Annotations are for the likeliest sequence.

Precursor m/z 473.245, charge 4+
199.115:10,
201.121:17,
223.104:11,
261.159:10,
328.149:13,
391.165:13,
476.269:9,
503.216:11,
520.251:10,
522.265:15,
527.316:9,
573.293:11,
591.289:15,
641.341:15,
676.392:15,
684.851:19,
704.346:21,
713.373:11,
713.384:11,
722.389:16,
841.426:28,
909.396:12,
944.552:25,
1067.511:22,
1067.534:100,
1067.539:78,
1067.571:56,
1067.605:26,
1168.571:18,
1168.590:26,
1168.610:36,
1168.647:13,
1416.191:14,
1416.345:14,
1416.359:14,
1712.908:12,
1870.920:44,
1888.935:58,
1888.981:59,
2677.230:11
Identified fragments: 328.149 internal TPE | 391.165 b4-H2O | 522.265 b5 | 591.289 b6-H2O | 641.341 y10 2+ | 684.851 y11 2+ | 713.384 y5 | 1067.539 y8 | 1168.590 y9
Best match: ASSYLSLTPEQWKSHR, probability 0.90
Calculated mass: 1888.9432 Da
Explained intensity: 22%
Bond coverage: 5 of 15
Order not fixed by the main ion series: A1-L5, P9-Q11, W12-R16

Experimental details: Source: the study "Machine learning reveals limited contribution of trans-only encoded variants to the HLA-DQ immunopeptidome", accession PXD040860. The biological source of the sample is Homo sapiens. Sample conditions: run type: fraction series; strain: IHW09023; material: HLA-homozygous B lymphoblastoid cells; medium: RPMI with 15% fetal bovine serum and sodium pyruvate; extract: HLA-DQ-bound peptides (SPVL3 antibody affinity eluate); fraction: RP-HPLC fraction 21. Enzyme field: none; sample not digested. The data come from TripleTOF 5600.